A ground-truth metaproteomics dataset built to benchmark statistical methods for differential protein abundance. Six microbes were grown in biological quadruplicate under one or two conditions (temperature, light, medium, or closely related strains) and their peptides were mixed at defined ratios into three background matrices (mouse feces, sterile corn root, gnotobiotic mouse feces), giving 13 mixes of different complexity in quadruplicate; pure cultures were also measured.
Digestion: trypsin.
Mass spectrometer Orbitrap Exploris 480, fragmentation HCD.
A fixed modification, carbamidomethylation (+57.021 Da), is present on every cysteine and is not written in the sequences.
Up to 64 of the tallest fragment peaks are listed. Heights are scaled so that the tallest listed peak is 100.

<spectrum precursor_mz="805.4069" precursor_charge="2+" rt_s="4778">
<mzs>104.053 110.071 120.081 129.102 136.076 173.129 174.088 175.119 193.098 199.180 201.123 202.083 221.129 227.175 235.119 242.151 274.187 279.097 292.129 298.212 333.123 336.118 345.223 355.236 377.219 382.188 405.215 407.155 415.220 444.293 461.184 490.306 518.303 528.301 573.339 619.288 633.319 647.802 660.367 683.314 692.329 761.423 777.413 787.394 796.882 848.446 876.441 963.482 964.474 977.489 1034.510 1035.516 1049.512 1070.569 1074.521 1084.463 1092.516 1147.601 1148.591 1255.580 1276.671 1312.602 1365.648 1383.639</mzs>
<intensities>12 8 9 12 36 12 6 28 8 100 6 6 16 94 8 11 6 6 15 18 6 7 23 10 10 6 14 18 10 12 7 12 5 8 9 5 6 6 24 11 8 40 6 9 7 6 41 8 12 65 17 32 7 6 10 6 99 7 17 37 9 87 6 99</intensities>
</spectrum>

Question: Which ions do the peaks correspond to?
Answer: imm. Y = 136.076; y1 = 175.119; a2 = 199.180; b2 = 227.175; internal LAG = 242.151; y2 = 274.187; internal YD = 279.097; internal AGY = 292.129; b3 = 298.212; internal GYD = 336.118; y3 = 345.223; b4 = 355.236; internal LAGY = 405.215; internal AGYD = 407.155; y4 = 444.293; y5 = 573.339; y11-H2O++ = 619.288; b6 = 633.319; y12-H2O++ = 647.802; y6 = 660.367; y13-H2O++ = 683.314; y13++ = 692.329; y8 = 876.441; y9 = 977.489; y10 = 1092.516; y11 = 1255.580; y12 = 1312.602; y13 = 1383.639

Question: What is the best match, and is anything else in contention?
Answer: LLAGYDTDTSEVAVR
P(correct): 0.99

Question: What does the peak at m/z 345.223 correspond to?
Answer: m/z 345.223, ion y3, the last 3 residues (AVR), charge 1+.

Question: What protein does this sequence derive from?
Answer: Porin (ropA3, Q1M611, Rhizobium johnstonii), residues 210 to 224; it is shared, with other genes numbering 16.

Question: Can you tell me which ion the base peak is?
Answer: Ion: a2. m/z: 199.180. Corresponds to the first 2 residues (LL), charge 1+, minus CO.

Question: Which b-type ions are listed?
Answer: b2, b3, b4 and b6.